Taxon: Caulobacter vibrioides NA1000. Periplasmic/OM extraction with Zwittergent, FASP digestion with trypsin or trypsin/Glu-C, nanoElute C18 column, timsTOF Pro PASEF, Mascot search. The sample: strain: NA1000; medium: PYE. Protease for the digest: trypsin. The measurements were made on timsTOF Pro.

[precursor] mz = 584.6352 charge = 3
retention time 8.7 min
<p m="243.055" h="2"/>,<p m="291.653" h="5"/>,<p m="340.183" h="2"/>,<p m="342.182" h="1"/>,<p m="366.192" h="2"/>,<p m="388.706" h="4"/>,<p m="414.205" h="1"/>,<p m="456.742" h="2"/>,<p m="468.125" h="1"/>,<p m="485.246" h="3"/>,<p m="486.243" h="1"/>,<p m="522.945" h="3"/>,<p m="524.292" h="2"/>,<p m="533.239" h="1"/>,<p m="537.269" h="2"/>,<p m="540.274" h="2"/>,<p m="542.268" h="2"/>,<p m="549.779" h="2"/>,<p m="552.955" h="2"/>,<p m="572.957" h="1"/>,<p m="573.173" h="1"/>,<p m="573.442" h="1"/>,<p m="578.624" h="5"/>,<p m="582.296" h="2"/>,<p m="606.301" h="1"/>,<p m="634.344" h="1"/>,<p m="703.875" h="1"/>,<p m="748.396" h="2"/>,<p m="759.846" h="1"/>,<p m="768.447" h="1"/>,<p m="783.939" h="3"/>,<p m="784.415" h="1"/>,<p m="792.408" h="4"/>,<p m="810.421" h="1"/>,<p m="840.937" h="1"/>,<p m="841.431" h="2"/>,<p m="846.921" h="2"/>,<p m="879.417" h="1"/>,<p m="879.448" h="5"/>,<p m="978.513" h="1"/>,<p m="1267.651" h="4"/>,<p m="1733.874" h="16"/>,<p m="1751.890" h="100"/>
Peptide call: ADAARPPPPSHNSH(cam)LK
Probability correct: 0.40
Alternatives: ADAARPPPPSHNSHLK(cam) (confidence 0.20); ADAARPPPPSH(cam)NSHLK (confidence 0.05)
The site of the modification is ambiguous.
Marked peaks, taking the likeliest candidate: 291.653 b6²⁺, 340.183 b7²⁺, 388.706 b8²⁺, 485.246 b5, 524.292 y4-NH3, 537.269 y9²⁺, 540.274 b11-H2O²⁺, 578.624 precursor-H2O³⁺, 582.296 b6, 606.301 b12²⁺, 703.875 y12-NH3²⁺, 792.408 y6, 840.937 y15²⁺, 841.431 y15²⁺ isotope, 879.448 y7, 1267.651 y11, 1751.890 precursor